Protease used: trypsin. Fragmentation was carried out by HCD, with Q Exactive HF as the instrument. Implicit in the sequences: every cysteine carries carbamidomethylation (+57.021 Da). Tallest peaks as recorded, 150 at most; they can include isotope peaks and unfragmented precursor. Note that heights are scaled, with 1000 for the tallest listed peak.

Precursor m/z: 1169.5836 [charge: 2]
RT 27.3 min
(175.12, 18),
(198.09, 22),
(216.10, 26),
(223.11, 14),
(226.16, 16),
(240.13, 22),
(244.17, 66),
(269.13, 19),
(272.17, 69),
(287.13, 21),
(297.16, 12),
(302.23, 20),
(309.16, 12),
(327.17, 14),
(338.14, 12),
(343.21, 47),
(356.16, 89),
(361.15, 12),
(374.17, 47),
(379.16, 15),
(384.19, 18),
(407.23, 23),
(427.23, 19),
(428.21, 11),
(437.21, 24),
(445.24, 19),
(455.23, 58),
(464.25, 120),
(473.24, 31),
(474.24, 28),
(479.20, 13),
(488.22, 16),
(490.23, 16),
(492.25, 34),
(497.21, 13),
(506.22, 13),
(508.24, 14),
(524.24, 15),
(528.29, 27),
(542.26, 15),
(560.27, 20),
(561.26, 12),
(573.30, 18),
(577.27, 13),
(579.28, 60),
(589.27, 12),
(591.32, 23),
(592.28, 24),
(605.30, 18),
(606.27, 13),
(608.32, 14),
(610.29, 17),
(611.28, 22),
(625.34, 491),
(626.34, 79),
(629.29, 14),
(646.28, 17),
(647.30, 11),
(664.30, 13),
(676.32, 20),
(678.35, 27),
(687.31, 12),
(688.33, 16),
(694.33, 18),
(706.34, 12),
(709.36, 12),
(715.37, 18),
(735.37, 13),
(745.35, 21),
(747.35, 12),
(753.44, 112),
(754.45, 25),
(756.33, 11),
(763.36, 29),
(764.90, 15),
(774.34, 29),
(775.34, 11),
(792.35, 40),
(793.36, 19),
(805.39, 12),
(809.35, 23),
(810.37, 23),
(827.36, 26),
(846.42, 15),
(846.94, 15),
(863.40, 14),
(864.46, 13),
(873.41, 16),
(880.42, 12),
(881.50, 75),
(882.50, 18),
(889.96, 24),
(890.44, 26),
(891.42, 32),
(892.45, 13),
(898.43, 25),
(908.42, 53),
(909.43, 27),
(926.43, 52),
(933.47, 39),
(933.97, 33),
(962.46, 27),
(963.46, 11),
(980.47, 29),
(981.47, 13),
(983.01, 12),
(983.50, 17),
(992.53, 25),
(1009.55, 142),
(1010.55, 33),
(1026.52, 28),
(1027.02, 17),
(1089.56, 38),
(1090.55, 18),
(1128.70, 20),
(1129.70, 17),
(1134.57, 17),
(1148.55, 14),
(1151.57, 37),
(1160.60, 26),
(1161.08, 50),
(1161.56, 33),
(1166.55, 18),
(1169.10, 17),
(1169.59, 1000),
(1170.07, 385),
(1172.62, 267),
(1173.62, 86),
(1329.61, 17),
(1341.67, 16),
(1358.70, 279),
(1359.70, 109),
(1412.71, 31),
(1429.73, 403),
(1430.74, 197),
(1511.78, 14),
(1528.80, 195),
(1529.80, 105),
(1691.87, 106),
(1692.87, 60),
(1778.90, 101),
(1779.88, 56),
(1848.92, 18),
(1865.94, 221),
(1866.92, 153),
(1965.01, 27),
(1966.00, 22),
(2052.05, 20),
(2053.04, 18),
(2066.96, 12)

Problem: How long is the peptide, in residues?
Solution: The peptide has 21 residues.

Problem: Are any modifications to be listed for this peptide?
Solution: No reportable modification.

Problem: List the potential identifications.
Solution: ASQSVSSYVAWYQQKPGQAPR 0.99

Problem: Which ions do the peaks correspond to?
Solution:
1169.59  parent++
625.34  y6
1429.73  y12
1358.70  y11
1172.62  y10
1865.94  y16
1430.74  y12 isotope
1528.80  y13
1009.55  y9
753.44  y7
1359.70  y11 isotope
1691.87  y14
1529.80  y13 isotope
1778.90  y15
356.16  b4-H2O
1173.62  y10 isotope
626.34  y6 isotope
881.50  y8
272.17  y2
1692.87  y14 isotope
455.23  b5-H2O
374.17  b4
343.21  y3
792.35  b8-H2O
933.47  y16++
1010.55  y9 isotope
933.97  y16++ isotope
891.42  b9-H2O
473.24  b5
1412.71  y12-NH3
980.47  b10
1026.52  y18++
909.43  b9
962.46  b10-H2O
528.29  y5
1965.01  y17
216.10  internal SQ
992.53  y9-NH3
754.45  y7 isotope
889.96  y15++
810.37  b8
198.09  internal SQ-H2O
1966.00  y17 isotope
287.13  b3
560.27  b6
445.24  a5
793.36  b8-H2O isotope
269.13  b3-H2O
175.12  y1
1166.55  b11
715.37  y12++
1027.02  y18++ isotope
1329.61  b12
983.50  y17++ isotope
1341.67  y11-NH3
226.16  internal KP
764.90  y13++
542.26  b6-H2O
1511.78  y13-NH3
608.32  y6-NH3
629.29  b7-H2O
606.27  internal WYQQ
981.47  b10 isotope
864.46  y8-NH3
983.01  y17++
297.16  internal QAP
647.30  b7
963.46  b10-H2O isotope

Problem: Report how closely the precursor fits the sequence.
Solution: The calculated m/z equals 1169.5824; accordingly, the error equals +1.0 ppm.

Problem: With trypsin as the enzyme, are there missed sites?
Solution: No missed sites.

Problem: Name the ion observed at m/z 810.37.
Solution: Peak m/z 810.37 -> b8: the first 8 residues (ASQSVSSY), charge 1+.

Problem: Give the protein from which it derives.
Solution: Ig-like domain-containing protein (A0A452TS96, Ursus maritimus), residues 25 to 45.